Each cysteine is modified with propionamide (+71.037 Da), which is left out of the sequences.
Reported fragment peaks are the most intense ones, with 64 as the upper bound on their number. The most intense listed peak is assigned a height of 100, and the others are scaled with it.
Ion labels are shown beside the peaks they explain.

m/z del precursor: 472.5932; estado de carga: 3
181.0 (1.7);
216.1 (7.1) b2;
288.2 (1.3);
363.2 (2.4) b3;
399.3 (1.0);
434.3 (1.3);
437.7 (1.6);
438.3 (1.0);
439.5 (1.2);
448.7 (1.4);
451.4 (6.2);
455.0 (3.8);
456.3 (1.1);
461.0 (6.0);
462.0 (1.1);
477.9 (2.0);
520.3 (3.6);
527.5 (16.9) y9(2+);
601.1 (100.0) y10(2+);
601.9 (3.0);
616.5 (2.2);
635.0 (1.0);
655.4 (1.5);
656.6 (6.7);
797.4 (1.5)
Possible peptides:
* SQFVSLVTHELR (99%)
PTMs: none
Monoisotopic mass: 1414.7569 Da
Precursor error: +0.6 ppm
Measured neutral mass: 1414.758 Da
Stretches of unproven order: S1-Q2, V4-R12

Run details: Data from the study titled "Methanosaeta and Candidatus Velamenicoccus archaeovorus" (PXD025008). Sample conditions: run type: fraction series; organism: Methanosaeta and Candidatus Velamenicoccus archaeovorus (enrichment culture); material: cells; medium: methanogenic medium with limonene as carbon source; extract: 10 000 S pellet (10kS cells); fraction: gel slice 04. The protease used was trypsin. MS instrument: LTQ Orbitrap Velos | fragmentation: CID. Expect fragment mass errors of up to 0.5 m/z.